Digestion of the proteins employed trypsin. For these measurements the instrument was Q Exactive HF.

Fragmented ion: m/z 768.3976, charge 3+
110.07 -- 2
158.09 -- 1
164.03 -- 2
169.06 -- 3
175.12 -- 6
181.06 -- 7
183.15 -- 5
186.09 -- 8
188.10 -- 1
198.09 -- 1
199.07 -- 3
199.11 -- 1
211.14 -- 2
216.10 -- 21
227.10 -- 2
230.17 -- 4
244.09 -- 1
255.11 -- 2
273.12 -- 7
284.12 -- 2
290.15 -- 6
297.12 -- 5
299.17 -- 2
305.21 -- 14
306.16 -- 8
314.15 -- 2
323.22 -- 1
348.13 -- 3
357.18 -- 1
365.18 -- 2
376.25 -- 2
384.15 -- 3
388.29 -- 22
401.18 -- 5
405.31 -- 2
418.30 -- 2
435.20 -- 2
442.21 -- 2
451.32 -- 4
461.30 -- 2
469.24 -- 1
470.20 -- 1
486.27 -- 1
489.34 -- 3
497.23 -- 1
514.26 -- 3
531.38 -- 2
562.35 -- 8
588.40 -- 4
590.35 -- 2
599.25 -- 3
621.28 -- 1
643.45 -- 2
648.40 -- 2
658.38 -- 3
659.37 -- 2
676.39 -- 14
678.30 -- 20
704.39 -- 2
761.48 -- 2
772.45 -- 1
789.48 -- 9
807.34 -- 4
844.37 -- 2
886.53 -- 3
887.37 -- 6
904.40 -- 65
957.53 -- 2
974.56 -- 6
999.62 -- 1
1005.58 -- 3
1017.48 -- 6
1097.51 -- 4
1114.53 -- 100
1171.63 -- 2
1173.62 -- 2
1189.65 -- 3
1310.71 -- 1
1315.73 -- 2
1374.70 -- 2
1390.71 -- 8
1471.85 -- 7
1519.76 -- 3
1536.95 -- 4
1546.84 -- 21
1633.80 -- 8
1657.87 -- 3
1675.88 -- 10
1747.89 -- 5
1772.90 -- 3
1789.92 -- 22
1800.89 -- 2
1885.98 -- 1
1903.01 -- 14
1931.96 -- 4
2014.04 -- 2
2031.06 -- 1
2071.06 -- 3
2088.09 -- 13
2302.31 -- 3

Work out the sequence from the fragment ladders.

The neutral mass calculated from the precursor m/z 768.3976 and charge 3+ is 2302.171 Da.

y ions, from the C-terminus, starting at water plus a proton (19.018):
y1 175.12: +156.10 = R
y2 306.16: +131.04 = M
y3 435.20: +129.04 = E
y4 621.28: +186.08 = W
y5 678.30: +57.02 = G
y6 807.34: +129.04 = E
y7 904.40: +97.06 = P
y8 1017.48: +113.08 = L/I
y9 1114.53: +97.05 = P
y10 1546.84: +432.31 = K(+304.21)
y11 1675.88: +129.04 = E
y12 1789.92: +114.04 = N
y13 1903.01: +113.09 = L/I
y14 2031.06: +128.05 = Q
y15 2088.09: +57.03 = G
Whole peptide (MH+) minus the last y ion: 215.09 = maybe N + T, or Q + S; order not shown

b series, N-terminal end first, starting from the mass of a proton (1.007):
b2 216.10: +215.09 = maybe N + T, or Q + S; order not shown
b3 273.12: +57.02 = G
b4 401.18: +128.06 = Q
b5 514.26: +113.08 = L/I
b(n) 1189.65: +675.39 = a gap, left open

These singly charged ions give only part of the sequence: [gap 215.09]GQLNEK(tmtpro)PLPEGWEMR. L is written for L/I.

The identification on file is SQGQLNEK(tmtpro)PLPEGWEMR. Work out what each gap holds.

215.09 = SQ (calculated 215.091)
The peptide's calculated mass is 2302.170 Da.

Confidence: 0.99
Peak annotations: y(1)-17 = 158.09 | y(1) = 175.12 | internal-PL-28 = 183.15 | internal-QG = 186.09 | a(2) = 188.10 | b(2)-18 = 198.09 | b(2)-17 = 199.07 | internal-PE-28 = 199.11 | internal-PL = 211.14 | b(2) = 216.10 | internal-PE = 227.10 | internal-NE = 244.09 | b(3)-18 = 255.11 | b(3) = 273.12 | internal-PEG = 284.12 | internal-GQL = 299.17 | intact tag = 305.21 | y(2) = 306.16 | internal-QGQ = 314.15 | internal-LNE = 357.18 | b(4)-17 = 384.15 | b(4) = 401.18 | y(3) = 435.20 | internal-PEGW = 470.20 | a(5) = 486.27 | b(5)-17 = 497.23 | b(5) = 514.26 | internal-EK(tmtpro) = 562.35 | internal-PEGWE = 599.25 | y(4) = 621.28 | internal-K(tmtpro)PL = 643.45 | internal-NEK(tmtpro)-18 = 658.38 | internal-NEK(tmtpro) = 676.39 | y(5) = 678.30 | internal-LNEK(tmtpro) = 789.48 | y(6) = 807.34 | y(7)-17 = 887.37 | y(7) = 904.40 | y(8) = 1017.48 | y(9)-17 = 1097.51 | y(9) = 1114.53 | b(8)-18 = 1171.63 | b(8) = 1189.65 | y(10) = 1546.84 | y(11)-18 = 1657.87 | y(11) = 1675.88 | y(12)-17 = 1772.90 | y(12) = 1789.92 | y(13)-17 = 1885.98 | y(13) = 1903.01 | y(14)-17 = 2014.04 | y(14) = 2031.06 | y(15)-17 = 2071.06 | y(15) = 2088.09